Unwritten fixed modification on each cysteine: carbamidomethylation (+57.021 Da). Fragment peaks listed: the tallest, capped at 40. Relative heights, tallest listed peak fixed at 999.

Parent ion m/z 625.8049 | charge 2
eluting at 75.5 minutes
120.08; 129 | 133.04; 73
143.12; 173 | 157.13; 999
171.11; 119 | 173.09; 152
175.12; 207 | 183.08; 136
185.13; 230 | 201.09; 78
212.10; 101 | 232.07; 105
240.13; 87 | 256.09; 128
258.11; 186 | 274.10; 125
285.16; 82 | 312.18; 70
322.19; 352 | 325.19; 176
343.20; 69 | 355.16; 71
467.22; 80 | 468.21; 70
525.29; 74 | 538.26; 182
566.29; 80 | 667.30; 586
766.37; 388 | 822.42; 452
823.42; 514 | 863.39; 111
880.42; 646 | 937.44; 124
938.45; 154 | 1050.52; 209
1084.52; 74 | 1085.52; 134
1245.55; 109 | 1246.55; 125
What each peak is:
mz,ion
120.08,Imm-F
143.12,int. GL-28
171.11,int. GL
173.09,a2
175.12,y1
183.08,b2-18
201.09,b2
258.11,b3
285.16,int. GLN
322.19,y2
467.22,b5-18
468.21,b5-17
538.26,y4
566.29,b6-18
667.30,y5
766.37,y6
863.39,y7-17
880.42,y7
1050.52,y9
Call: EAGLNVETDFR (0.99)
Modified residues: none
Calculated mass: 1249.5939 Da
Error: +1.1 ppm
Bonds covered: 8 of 10
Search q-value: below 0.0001
Neutral mass: 1249.595 Da
Probably mixed in: AIDGTVACFDPAENVHR, 3+, precursor 624.63. Ions: b2 185.13, y2 312.18, y4 525.29, y7 822.42, y8 937.44, y9 1084.52

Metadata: Digestion was done with trypsin. Fragmentation: HCD; instrument: Orbitrap Exploris 480.